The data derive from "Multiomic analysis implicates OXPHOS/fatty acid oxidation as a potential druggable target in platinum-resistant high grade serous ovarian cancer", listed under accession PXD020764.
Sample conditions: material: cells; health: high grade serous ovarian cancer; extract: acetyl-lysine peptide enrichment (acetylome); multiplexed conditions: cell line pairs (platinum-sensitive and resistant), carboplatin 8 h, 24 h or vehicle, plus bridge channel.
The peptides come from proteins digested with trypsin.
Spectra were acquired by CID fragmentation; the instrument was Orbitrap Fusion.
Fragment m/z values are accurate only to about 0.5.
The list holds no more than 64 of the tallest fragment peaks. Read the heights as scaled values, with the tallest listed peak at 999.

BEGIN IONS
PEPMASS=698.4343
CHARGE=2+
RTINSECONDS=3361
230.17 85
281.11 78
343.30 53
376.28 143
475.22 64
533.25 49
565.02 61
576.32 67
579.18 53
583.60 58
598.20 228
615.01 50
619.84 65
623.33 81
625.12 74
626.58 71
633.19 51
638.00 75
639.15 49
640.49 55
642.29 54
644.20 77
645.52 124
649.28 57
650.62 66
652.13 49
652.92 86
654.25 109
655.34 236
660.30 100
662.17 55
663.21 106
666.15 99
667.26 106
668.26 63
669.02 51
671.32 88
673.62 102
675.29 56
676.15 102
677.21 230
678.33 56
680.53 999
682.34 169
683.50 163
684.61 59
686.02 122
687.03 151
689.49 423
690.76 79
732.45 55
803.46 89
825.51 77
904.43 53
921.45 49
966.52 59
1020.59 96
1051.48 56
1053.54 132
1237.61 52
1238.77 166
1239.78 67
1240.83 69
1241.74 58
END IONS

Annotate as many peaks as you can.
y1 +K[TMT6plex] 376.28
y2 +V 475.22
y3 +K[Acetyl] 645.52
y4 +S 732.45
y5 +A 803.46
y6 +Y 966.52
y7 +S 1053.54
b1 +[TMT6plex]-I 343.30
b6 921.45
b7 +V 1020.59
b6-NH3 904.43
p-H2O++ 689.49

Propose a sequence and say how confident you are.
- [TMT6plex]-ISYASK[Acetyl]VK[TMT6plex] [0.99]

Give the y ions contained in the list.
y1, y2, y3, y4, y5, y6 and y7.

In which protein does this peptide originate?
FMR1-interacting protein NUFIP2 (NUFIP2, Q7Z417), residues 356 to 363.

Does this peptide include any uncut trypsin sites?
No missed cleavages.